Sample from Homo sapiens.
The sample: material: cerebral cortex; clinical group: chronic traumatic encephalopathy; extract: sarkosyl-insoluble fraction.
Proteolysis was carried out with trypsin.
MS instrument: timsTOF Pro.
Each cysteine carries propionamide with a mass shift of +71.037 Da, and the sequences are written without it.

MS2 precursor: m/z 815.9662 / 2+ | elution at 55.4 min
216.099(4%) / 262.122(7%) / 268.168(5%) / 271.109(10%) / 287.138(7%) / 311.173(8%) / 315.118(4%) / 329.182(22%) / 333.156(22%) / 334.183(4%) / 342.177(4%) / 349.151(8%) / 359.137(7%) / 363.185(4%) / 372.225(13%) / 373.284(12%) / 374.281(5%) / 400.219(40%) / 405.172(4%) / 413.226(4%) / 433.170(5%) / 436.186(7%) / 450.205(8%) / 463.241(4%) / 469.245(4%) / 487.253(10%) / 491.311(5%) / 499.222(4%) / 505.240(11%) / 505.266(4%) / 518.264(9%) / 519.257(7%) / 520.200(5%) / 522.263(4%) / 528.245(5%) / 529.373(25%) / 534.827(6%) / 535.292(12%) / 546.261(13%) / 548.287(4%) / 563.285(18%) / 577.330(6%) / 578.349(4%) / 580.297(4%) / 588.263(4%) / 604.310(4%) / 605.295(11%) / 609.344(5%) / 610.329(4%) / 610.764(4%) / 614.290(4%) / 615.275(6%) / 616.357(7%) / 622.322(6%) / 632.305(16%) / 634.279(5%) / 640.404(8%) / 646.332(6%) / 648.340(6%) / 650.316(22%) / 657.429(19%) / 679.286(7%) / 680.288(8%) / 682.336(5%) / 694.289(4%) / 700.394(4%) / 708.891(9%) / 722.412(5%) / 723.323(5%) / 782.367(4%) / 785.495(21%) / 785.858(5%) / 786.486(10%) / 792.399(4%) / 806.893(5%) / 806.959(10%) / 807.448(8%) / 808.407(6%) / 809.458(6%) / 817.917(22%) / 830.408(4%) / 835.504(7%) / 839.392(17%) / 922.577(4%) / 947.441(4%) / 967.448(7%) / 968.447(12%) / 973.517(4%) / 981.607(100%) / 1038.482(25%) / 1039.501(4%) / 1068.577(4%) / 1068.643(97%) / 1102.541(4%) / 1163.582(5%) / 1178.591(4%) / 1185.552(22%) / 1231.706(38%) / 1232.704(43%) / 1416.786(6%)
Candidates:
1. LTNAYSPVQQGVIIK - 99%
PTMs: none
Error: +5.4 ppm
Intensity explained: 57%
Backbone bonds with an ion: 9 of 14
Taxon: Homo sapiens
Measured neutral mass: 1629.918 Da
Peptide ends: one end was not made by the enzyme
Stretches of unproven order: L1-T2, P7-V8, G11-V12, I13-K15
Peak assignments: 216.099 = int. TN; 311.173 = b3-H2O; 329.182 = b3; 349.151 = int. NAY; 372.225 = a4; 373.284 = y3; 400.219 = b4; 436.186 = int. NAYS; 491.311 = y9 2+; 529.373 = y5; 534.827 = y10 2+; 535.292 = a5; 546.261 = b5-NH3; 563.285 = b5; 616.357 = y11 2+; 622.322 = a6; 632.305 = b6-H2O; 640.404 = y6-NH3; 650.316 = b6; 657.429 = y6; 708.891 = y13 2+; 785.495 = y7; 806.959 = precursor-H2O 2+; 807.448 = precursor-NH3 2+; 981.607 = y9; 1068.643 = y10; 1102.541 = b10; 1231.706 = y11; 1232.704 = y11 M+1; 1416.786 = y13